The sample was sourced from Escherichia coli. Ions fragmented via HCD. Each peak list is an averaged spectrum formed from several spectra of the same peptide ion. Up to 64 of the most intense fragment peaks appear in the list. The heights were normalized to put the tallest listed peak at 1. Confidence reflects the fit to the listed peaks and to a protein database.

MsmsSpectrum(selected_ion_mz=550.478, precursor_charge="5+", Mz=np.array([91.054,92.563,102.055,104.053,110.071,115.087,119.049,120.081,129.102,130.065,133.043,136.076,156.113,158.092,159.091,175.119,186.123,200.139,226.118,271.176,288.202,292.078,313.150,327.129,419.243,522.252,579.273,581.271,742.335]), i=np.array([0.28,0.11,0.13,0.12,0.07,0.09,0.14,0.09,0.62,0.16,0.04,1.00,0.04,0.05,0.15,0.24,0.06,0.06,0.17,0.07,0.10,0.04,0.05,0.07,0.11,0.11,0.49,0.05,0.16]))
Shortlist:
#1 AKKPDNWEIVGKPQSQEAYGCMLR 90%
Modified residues: none | Bond coverage: 7 of 23 | Protein: Glutamate/aspartate import solute-binding protein (gltI, P37902) | Organism: Escherichia coli
Peaks accounted for:
- 102.055: imm E
- 104.053: imm M
- 136.076: imm Y
- 158.092: y1-17
- 159.091: imm W
- 175.119: y1
- 186.123: int. GK
- 200.139: b2
- 226.118: int. PQ
- 271.176: y2-17
- 288.202: y2
- 292.078: int. GCM
- 313.150: int. PQS
- 327.129: int. PDN
- 419.243: y3
- 522.252: y4
- 579.273: y5
- 742.335: y6